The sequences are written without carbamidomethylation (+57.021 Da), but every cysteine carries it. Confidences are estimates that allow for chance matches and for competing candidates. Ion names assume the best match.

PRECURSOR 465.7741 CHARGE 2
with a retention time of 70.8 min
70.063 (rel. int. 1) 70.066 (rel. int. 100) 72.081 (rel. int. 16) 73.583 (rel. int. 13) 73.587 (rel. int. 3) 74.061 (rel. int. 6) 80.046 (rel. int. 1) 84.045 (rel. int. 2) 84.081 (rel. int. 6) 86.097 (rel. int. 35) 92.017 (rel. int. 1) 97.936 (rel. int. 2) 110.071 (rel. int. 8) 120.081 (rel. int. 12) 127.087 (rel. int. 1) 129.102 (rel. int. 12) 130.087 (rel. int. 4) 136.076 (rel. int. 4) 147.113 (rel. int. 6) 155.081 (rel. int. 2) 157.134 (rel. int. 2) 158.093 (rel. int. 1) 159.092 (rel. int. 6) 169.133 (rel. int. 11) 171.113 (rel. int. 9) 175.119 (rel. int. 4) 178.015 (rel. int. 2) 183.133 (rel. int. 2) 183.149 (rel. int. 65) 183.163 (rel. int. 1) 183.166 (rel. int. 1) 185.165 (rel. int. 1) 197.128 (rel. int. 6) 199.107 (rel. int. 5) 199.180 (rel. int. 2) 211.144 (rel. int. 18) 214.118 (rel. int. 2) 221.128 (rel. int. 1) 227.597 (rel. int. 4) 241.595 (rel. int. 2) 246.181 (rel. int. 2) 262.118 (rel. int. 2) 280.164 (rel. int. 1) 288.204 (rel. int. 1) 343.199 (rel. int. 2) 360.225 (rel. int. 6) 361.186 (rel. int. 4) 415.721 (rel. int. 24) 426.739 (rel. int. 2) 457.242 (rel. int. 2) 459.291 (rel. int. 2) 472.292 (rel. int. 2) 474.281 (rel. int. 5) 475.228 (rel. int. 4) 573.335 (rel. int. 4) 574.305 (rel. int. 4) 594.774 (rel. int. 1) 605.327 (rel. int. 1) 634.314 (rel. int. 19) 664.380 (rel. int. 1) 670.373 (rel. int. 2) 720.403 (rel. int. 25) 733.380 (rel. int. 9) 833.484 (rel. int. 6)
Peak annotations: y1 +K 147.113, y2 +V 246.181, y3 +N 360.225, y4 +V 459.291, y5 +N 573.335, y6 +F 720.403, y7 +I 833.484, b2 +PI 211.144, y1-H2O 129.102, y1-NH3 130.087, y3-NH3 343.199, a2 183.149, internal-NV 214.118, internal-FN 262.118, internal-FNV 361.186, internal-FNVN 475.228, immonium P 70.066, immonium V 72.081, immonium K-NH3 84.081, immonium L/I 86.097, immonium F 120.081
Potential peptides:
* PIFNVNVK, very high
Mods: none
Mass error: +0.2 ppm
Matched intensity: 65%
Bonds covered: 7 of 7
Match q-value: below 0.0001
Protein match: Ubiquitin carboxyl-terminal hydrolase (NEMVEDRAFT_v1g189407, A7SFZ8)
Precursor neutral mass: 929.534 Da
Residues the ladder does not order: none

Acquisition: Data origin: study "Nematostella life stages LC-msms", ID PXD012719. The analysed material came from Nematostella vectensis. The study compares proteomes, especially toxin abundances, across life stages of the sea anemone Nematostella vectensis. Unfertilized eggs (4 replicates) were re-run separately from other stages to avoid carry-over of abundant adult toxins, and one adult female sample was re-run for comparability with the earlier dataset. For digestion, trypsin was used. The spectra come from Q Exactive, and fragmentation was by HCD.